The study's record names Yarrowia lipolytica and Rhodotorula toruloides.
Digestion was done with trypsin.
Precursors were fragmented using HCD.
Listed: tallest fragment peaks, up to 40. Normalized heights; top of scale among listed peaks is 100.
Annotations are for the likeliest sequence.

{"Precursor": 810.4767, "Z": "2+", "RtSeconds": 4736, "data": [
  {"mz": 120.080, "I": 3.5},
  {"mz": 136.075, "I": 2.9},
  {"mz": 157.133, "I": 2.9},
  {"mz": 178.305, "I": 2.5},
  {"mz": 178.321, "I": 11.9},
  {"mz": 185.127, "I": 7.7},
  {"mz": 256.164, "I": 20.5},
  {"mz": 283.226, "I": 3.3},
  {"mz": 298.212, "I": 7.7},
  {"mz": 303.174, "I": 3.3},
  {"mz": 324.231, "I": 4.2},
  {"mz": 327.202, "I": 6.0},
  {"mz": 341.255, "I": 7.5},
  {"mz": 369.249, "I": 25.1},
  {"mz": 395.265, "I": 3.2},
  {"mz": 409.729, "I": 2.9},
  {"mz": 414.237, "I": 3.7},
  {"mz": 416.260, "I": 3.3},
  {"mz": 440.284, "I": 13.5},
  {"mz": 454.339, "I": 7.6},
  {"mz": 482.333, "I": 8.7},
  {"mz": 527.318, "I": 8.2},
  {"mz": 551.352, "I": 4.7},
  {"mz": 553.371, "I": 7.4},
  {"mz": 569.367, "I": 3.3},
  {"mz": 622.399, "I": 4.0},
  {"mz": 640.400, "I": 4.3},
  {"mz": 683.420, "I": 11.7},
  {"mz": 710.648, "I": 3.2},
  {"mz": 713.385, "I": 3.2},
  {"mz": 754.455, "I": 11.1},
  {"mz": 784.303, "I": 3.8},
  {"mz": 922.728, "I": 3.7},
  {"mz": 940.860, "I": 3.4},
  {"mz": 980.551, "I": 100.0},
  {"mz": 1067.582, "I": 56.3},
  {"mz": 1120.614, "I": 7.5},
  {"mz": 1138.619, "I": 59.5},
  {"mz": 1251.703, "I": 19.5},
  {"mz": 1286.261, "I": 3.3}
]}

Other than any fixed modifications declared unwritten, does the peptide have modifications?
No, there is none to report.

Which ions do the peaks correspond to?
157.133 a2, 185.127 b2, 256.164 b3, 298.212 LAL internal, 303.174 y3, 341.255 a4, 369.249 b4, 416.260 y4, 454.339 a5, 482.333 b5, 553.371 b6, 640.400 b7, 683.420 y7, 754.455 y8, 980.551 y10, 1067.582 y11, 1120.614 y12-H2O, 1138.619 y12, 1251.703 y13

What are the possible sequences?
ALALLASPEAPGIIAGR
ID confidence: 99%
Could also be: none

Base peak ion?
The m/z 980.551 peak is y10, meaning the last 10 residues (PEAPGIIAGR), charge 1+.

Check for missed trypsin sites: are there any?
Missed cleavages: none.

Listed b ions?
b2, b3, b4, b5, b6 and b7.

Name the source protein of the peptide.
Forkheadbox protein I (Rt10032_c01g0078, A0A511K6T7, Rhodotorula toruloides), residues 1020 to 1036; it is shared, with other genes numbering 2.